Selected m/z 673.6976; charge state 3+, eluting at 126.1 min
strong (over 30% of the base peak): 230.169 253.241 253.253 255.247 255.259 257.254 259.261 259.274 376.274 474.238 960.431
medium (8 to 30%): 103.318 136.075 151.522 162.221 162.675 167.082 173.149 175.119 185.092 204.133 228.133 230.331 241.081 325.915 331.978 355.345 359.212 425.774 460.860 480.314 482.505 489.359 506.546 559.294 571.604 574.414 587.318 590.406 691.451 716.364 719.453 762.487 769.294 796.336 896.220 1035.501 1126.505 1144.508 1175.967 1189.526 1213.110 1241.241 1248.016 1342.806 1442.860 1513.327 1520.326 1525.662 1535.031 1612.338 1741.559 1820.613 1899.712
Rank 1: (+229.16)-EDIEEDPSLATTLK(+229.16) (almost certain)
Precursor error: -5.7 ppm
Bonds covered: 11 of 13
Observed mass: 2018.071 Da
Assigned peaks:
960.43	b6
230.17	intact tag
474.24	b2
376.27	y1
489.36	y2
1144.51	b8
590.41	y3
691.45	y4
716.36	b4
762.49	y5
587.32	b3
1126.51	b8-H2O
359.21	b1

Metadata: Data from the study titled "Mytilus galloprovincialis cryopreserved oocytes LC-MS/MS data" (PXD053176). Sample source (organism): Mytilus galloprovincialis. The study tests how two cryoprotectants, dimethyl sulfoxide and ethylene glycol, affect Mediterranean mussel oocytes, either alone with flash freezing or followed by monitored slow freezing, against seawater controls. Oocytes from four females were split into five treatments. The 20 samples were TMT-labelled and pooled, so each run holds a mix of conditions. Experimental condition: material: oocytes; multiplexed conditions: seawater control, DMSO 1.5 M, ethylene glycol 1.5 M, each cryoprotectant with flash freezing or monitored slow freezing; fraction: 1. The peptides come from proteins digested with trypsin. Analysis was carried out on LTQ Orbitrap Elite.